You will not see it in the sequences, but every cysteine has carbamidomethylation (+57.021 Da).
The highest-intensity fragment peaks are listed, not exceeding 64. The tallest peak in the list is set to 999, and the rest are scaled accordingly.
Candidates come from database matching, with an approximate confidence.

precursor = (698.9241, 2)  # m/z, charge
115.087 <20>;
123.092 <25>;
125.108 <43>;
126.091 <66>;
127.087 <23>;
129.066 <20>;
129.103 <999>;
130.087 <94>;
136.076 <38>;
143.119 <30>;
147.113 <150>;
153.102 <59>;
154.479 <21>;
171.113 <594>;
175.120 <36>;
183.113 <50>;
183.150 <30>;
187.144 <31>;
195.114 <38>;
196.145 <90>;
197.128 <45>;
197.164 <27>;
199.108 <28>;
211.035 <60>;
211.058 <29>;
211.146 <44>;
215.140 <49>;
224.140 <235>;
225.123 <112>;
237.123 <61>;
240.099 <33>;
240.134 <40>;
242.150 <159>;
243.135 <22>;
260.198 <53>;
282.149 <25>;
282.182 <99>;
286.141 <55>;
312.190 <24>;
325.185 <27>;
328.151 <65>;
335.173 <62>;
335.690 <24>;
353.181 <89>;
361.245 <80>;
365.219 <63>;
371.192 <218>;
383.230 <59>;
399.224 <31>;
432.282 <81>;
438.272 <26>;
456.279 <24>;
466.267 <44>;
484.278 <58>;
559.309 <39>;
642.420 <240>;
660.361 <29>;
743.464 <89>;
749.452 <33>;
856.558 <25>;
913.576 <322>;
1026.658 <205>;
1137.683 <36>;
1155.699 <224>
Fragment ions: 147.11 -> y1, 260.20 -> y2, 361.25 -> y3, 432.28 -> y4, 642.42 -> y6, 743.46 -> y7, 856.56 -> y8, 913.58 -> y9, 1026.66 -> y10, 1155.70 -> y11, 242.15 -> b2, 371.19 -> b3, 484.28 -> b4, 129.10 -> y1-H2O, 130.09 -> y1-NH3, 1137.68 -> y11-H2O, 224.14 -> b2-H2O, 225.12 -> b2-NH3, 353.18 -> b3-H2O, 466.27 -> b4-H2O, 456.28 -> a4, 143.12 -> int. LG-CO, 171.11 -> int. LG, 183.15 -> int. PL-CO, 187.14 -> int. LT-CO, 197.13 -> int. LT-H2O, 199.11 -> int. TP, 211.15 -> int. PL, 215.14 -> int. LT, 243.14 -> int. EL, 282.18 -> int. PLA, 312.19 -> int. LTP, 383.23 -> int. TPLA
Top hit: (ac)-AKELGLTPLATIK
Confidence in the match: likely, 75%
Next best: AK(ac)ELGLTPLATIK [unlikely, 10%]
The site of the modification is ambiguous.
Taxon: Cupriavidus necator | Precursor neutral mass: 1395.834 Da

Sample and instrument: Organism(s): Cupriavidus necator H16. Sample details: strain: Re2058/pCB113 (derived from H16); material: promoter pull-down eluate from crude protein extract; medium: mineral salts medium with canola oil and urea; treatment: promoter DNA pull-down. Cleavage enzyme: trypsin. Measured on Q Exactive HF. Note that fragments of known charge are reported as if singly charged.